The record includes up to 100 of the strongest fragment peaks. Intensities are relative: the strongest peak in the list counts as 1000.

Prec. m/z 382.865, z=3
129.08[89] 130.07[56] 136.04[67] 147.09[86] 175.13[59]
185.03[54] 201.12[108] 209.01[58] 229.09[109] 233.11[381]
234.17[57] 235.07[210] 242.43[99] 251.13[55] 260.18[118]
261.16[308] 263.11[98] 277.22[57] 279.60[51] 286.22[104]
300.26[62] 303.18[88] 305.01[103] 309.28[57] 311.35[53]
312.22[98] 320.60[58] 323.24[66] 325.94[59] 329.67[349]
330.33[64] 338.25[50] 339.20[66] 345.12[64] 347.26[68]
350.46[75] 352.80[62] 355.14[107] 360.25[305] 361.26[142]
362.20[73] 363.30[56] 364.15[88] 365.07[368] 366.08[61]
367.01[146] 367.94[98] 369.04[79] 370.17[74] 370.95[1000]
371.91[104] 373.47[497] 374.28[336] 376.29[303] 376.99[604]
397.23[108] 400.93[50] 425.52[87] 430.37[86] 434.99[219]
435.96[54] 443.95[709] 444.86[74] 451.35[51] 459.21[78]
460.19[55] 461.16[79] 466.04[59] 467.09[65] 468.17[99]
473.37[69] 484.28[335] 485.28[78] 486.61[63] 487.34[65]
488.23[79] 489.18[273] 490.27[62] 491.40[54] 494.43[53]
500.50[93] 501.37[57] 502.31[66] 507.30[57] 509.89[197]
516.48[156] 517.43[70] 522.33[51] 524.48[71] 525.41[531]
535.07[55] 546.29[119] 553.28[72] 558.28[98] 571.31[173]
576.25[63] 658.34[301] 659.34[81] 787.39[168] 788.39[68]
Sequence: PYVESSSHLK
Estimated confidence: 99%
PTMs: none
Formula: C51H79N13O17
Matched intensity: 40%
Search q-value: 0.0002
Residues whose order the peaks leave open: none
Marked peaks:
ion	m/z
y1	147.09
y2	260.18
y3	397.23
y4	484.28
y5	571.31
y5++	286.22
y6	658.34
y6++	329.67
y7	787.39
y8++	443.95
y9++	525.41
b2	261.16
b3	360.25
b4	489.18
b5	576.25
y1-H2O	129.08
b5-H2O	558.28
a2	233.11
parent-H2O+++	376.99
immonium Y	136.04
y4 iso1	485.28
b4 iso1	490.27
y6 iso1	659.34
y7 iso1	788.39

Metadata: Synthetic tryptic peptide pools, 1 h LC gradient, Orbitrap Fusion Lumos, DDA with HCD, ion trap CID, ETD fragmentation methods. Experimental condition: run type: standard; material: synthetic tryptic peptide pool. Fragmentation = CID. Fragment m/z values are accurate only to about 0.5. The peptides are synthetic standards.